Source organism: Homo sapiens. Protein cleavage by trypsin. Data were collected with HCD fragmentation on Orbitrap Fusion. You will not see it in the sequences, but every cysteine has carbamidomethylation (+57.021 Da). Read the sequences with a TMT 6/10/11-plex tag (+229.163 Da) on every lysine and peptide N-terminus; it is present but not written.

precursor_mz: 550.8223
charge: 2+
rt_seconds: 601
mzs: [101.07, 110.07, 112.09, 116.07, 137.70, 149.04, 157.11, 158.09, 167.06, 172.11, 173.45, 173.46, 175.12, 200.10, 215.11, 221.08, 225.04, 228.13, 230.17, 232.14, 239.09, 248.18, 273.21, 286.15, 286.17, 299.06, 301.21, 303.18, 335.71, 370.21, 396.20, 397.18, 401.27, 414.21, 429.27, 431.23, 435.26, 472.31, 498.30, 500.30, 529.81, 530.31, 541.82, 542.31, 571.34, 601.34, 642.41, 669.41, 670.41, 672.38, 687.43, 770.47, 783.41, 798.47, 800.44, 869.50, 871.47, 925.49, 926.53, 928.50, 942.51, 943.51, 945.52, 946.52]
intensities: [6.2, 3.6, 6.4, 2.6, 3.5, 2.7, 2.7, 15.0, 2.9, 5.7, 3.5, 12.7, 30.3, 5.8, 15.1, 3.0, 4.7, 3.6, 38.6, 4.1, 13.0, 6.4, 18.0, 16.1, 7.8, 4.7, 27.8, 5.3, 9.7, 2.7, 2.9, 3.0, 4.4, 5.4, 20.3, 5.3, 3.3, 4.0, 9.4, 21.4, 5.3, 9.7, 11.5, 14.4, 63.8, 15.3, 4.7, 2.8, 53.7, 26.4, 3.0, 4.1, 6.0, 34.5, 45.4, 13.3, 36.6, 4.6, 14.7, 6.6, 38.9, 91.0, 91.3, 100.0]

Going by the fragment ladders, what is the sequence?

The neutral mass of the precursor (m/z 550.8223, 2+) is 1099.630 Da.

y-ion series, C-terminus onward, starting at 19.018 (water plus a proton):
y1 175.12: +156.10 = R
y2 232.14: +57.02 = G
y3 303.18: +71.04 = A
y4 431.23: +128.05 = Q
y5 530.31: +99.08 = V
y6 601.34: +71.03 = A
y7 672.38: +71.04 = A
y8 800.44: +128.06 = Q
Remaining mass between the last y ion and MH+: 300.20 = A with the terminal +229.16

b series, N-terminal end first, starting from the mass of a proton (1.007):
b1 301.21: +300.20 = A with the terminal +229.16
b2 429.27: +128.06 = Q
b3 500.30: +71.03 = A
b4 571.34: +71.04 = A
b5 670.41: +99.07 = V
b6 798.47: +128.06 = Q
b7 869.50: +71.03 = A
b8 926.53: +57.03 = G
Subtracting water and the last b ion from MH+: 156.10 = R

The spectrum is assigned to AQAAVQAGR, calculated mass 1099.630 Da.

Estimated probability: 99%
Peak identities: {"immonium Q": 101.07, "immonium R-NH3": 112.09, "y1-H2O": 157.11, "y1-NH3": 158.09, "QA-CO internal": 172.11, "y1": 175.12, "QA internal": 200.10, "y2-NH3": 215.11, "VQ internal": 228.13, "intact tag": 230.17, "y2": 232.14, "a1": 273.21, "y3-NH3": 286.15, "b1": 301.21, "y3": 303.18, "QAAV internal": 370.21, "a2": 401.27, "y4-NH3": 414.21, "b2": 429.27, "y4": 431.23, "a3": 472.31, "b3": 500.30, "y5": 530.31, "precursor-H2O^2+": 541.82, "precursor-NH3^2+": 542.31, "b4": 571.34, "y6": 601.34, "a5": 642.41, "b5": 670.41, "y7": 672.38, "a6": 770.47, "y8-NH3": 783.41, "b6": 798.47, "y8": 800.44, "b7": 869.50, "b8": 926.53}